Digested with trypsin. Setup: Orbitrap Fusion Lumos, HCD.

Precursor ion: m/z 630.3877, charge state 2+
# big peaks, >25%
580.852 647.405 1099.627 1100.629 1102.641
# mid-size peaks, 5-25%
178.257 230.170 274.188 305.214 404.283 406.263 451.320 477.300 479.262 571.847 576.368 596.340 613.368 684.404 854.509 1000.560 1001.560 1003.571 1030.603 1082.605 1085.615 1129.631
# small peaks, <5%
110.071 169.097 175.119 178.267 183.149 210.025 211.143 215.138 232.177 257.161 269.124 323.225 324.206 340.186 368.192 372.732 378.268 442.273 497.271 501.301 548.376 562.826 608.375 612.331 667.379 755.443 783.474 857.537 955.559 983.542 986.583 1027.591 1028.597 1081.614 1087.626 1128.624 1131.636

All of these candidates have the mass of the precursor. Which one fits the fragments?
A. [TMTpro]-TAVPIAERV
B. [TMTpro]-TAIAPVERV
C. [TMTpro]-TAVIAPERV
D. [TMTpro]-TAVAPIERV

D, i.e. [TMTpro]-TAVAPIERV. Matched b and y fragment ions: 10 for A, 8 for B, 10 for C and 12 for D.

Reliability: almost certain
Identified fragments: 647.405 (b4); 576.368 (b3); 274.188 (y2); 854.509 (y8); 596.340 (y5-NH3); 684.404 (y6); 571.847 (b8++); 613.368 (y5); 477.300 (b2); 406.263 (b1); 305.214 (cleaved tag); 986.583 (b7); 783.474 (y7); 340.186 (PIE internal); 857.537 (b6); 257.161 (y2-NH3); 667.379 (y6-NH3); 378.268 (a1); 548.376 (a3)